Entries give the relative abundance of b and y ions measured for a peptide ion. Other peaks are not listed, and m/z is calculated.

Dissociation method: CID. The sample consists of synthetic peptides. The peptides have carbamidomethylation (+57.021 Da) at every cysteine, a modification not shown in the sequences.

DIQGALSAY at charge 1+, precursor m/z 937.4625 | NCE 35
357.1768	4 "b(3)"
485.2354	14 "b(5)"
581.2930	8 "y(6)"
598.3195	40 "b(6)"
685.3515	41 "b(7)"
709.3515	12 "y(7)"
756.3887	100 "b(8)"

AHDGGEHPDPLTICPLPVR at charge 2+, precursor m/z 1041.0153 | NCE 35
324.1302	1 "b(3)"
371.2401	2 "y(3)"
381.1517	4 "b(4)"
567.2158	10 "b(6)"
581.3770	6 "y(5)"
614.2731	1 "b(12)++"
640.8552	1 "y(11)++"
704.2747	37 "b(7)"
741.4076	15 "y(6)"
750.8304	2 "b(14)++"
757.9110	5 "y(13)++"
799.3568	3 "b(15)++"
801.3275	3 "b(8)"
822.4323	1 "y(14)++"
850.9431	2 "y(15)++"
854.4917	7 "y(7)"
855.8989	3 "b(16)++"
879.4538	36 "y(16)++"
904.4252	1 "b(17)++"
916.3544	64 "b(9)"
936.9673	23 "y(17)++"
953.9595	2 "b(18)++"
955.5394	13 "y(8)"
1005.4967	8 "y(18)++"
1013.4072	30 "b(10)"
1068.6234	1 "y(9)"
1126.4912	5 "b(11)"
1165.6761	100 "y(10)"
1227.5389	3 "b(12)"
1280.7031	4 "y(11)"
1340.6229	5 "b(13)"
1377.7559	64 "y(12)"
1500.6536	4 "b(14)"
1514.8148	14 "y(13)"
1643.8574	1 "y(14)"
1710.7904	3 "b(16)"
1906.9116	3 "b(18)"

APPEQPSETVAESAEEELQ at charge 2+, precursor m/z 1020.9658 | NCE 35
389.2031	4 "y(3)"
395.1925	5 "b(4)"
518.2457	7 "y(4)"
523.2511	38 "b(5)"
647.2883	8 "y(5)"
707.3359	3 "b(7)"
718.3254	10 "y(6)"
805.3574	52 "y(7)"
836.3785	37 "b(8)"
934.4000	28 "y(8)"
937.4261	16 "b(9)"
1005.4371	41 "y(9)"
1036.4945	67 "b(10)"
1104.5055	10 "y(10)"
1107.5317	39 "b(11)"
1205.5532	24 "y(11)"
1236.5742	100 "b(12)"
1323.6063	20 "b(13)"
1334.5958	3 "y(12)"
1394.6434	24 "b(14)"
1421.6278	1 "y(13)"
1518.6805	33 "y(14)"
1523.6860	18 "b(15)"
1646.7391	7 "y(15)"
1652.7286	10 "b(16)"
1781.7712	21 "b(17)"
1894.8552	14 "b(18)"

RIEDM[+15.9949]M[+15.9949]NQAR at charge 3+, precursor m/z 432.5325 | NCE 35
175.1190	19 "y(1)"
244.6324	8 "y(4)++"
246.1561	72 "y(2)"
270.1924	8 "b(2)"
318.1501	61 "y(5)++"
331.1523	67 "b(5)++"
374.2146	53 "y(3)"
391.6678	42 "y(6)++"
399.2350	72 "b(3)"
404.6700	75 "b(6)++"
449.1813	17 "y(7)++"
461.6915	47 "b(7)++"
488.2576	100 "y(4)"
513.7026	6 "y(8)++"
514.2620	42 "b(4)"
525.7208	67 "b(8)++"
561.2393	19 "b(9)++"
635.2930	36 "y(5)"
661.2974	58 "b(5)"
808.3328	6 "b(6)"

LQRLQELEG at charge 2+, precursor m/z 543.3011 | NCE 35
205.0819	7 "y(2)"
242.1499	5 "b(2)"
318.1660	5 "y(3)"
384.7218	5 "b(6)++"
398.2510	9 "b(3)"
441.2638	16 "b(7)++"
447.2086	7 "y(4)"
505.7851	100 "b(8)++"
511.3351	6 "b(4)"
575.2672	2 "y(5)"
639.3937	19 "b(5)"
688.3512	3 "y(6)"
768.4363	18 "b(6)"
844.4523	6 "y(7)"
881.5203	38 "b(7)"

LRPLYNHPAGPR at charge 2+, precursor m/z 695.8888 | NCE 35
270.1924	20 "b(2)"
329.1932	3 "y(3)"
374.6961	1 "y(7)++"
447.7509	2 "b(7)++"
456.2278	3 "y(8)++"
480.3293	5 "b(4)"
496.2773	3 "b(8)++"
497.2831	19 "y(5)"
512.7698	2 "y(9)++"
531.7958	4 "b(9)++"
560.3065	5 "b(10)++"
561.2961	39 "y(10)++"
608.8329	2 "b(11)++"
634.3420	9 "y(6)"
639.3467	8 "y(11)++"
643.3926	5 "b(5)"
748.3849	8 "y(7)"
757.4355	9 "b(6)"
894.4944	21 "b(7)"
911.4482	10 "y(8)"
1024.5323	2 "y(9)"
1062.5844	10 "b(9)"
1119.6058	5 "b(10)"
1121.5851	100 "y(10)"
1216.6586	4 "b(11)"

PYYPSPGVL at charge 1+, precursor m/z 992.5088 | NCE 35
385.2445	50 "y(4)"
424.1867	9 "b(3)"
472.2766	3 "y(5)"
521.2394	3 "b(4)"
569.3293	100 "y(6)"
608.2715	29 "b(5)"
705.3243	2 "b(6)"
732.3926	49 "y(7)"
762.3457	5 "b(7)"
861.4141	77 "b(8)"
895.4560	2 "y(8)"